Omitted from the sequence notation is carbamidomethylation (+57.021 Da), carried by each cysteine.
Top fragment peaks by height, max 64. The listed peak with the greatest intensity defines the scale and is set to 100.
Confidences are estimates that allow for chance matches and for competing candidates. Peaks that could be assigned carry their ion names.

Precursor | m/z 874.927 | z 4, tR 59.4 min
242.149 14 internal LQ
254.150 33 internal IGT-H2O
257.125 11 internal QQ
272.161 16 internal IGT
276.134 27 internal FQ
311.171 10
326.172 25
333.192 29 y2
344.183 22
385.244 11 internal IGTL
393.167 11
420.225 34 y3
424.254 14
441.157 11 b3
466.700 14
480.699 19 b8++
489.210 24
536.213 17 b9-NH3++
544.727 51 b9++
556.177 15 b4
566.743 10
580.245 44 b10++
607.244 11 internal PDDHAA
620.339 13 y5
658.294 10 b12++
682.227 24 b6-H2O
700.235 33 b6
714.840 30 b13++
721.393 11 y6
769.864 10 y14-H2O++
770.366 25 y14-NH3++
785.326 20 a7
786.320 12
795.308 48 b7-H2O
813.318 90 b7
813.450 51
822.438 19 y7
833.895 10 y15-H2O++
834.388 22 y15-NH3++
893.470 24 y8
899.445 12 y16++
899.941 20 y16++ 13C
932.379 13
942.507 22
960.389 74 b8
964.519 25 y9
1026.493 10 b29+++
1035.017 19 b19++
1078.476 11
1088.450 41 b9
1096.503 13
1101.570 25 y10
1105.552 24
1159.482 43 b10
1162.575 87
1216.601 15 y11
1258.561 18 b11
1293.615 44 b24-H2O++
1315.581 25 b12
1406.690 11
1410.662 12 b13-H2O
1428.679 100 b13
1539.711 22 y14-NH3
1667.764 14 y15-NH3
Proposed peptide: (+43.01)-MEHDGSLFQAVGIGTLLQQPDDHAATTSLSWK
Reliability: 85%
Modified residues: carbamylation on the N-terminus
Calculated monoisotopic mass: 3495.6729 Da
Bond coverage: 21 of 31
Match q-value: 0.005
Source protein: Hypoxia-inducible factor 1-alpha (HIF1A, Q16665)
Precursor neutral mass: 3495.679 Da
Order not shown by the fragments: M1-H3, G5-S6, G14-L16, L17-Q19, P20-D21, S28-L29, W31-K32

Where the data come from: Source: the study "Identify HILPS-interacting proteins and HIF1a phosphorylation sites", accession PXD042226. Sampled organism(s): Homo sapiens. Experimental condition: material: in vitro kinase reaction (recombinant GST-HIF1a); treatment: kinase: PLK1 K82R (kinase-dead control). Enzyme used for proteolysis: trypsin. Instrument: Q Exactive (fragmentation by HCD).